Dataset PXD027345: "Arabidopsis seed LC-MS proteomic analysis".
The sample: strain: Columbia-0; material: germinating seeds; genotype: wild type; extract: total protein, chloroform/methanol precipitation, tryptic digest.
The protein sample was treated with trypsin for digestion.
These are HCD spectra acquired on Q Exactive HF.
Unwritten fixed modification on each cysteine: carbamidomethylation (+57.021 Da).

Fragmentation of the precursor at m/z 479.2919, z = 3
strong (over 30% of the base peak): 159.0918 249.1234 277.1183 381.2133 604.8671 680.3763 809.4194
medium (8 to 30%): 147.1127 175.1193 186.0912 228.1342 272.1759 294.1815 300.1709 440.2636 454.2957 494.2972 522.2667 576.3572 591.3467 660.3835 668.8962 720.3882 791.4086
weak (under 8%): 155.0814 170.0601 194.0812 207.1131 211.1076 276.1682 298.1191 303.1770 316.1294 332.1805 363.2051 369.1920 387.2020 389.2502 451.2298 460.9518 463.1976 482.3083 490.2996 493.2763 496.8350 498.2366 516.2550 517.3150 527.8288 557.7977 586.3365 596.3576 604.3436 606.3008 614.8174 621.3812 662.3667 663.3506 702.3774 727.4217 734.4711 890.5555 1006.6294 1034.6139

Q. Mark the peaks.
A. 175.1193: y1 +R | 482.3083: y4 +PPL | 454.2957: y8(2+) | 527.8288: y9(2+) +F | 576.3572: y10(2+) +P | 604.8671: y11(2+) +G | 668.8962: y12(2+) +Q | 228.1342: b2 +VQ | 621.3812: y5-NH3 | 734.4711: y6-NH3 | 890.5555: y8-NH3 | 596.3576: y11-NH3(2+) | 660.3835: y12-NH3(2+) | 211.1076: b2-NH3

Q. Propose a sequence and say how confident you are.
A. VQGPFGVIRPPLR (99%)
Apparently also in the isolation window: FEWISFK, charge 2, m/z 478.75; its peaks: 147.1127: y1 | 277.1183: b2 | 294.1815: y2 | 381.2133: y3 | 463.1976: b3 | 494.2972: y4 | 680.3763: y5 | 809.4194: y6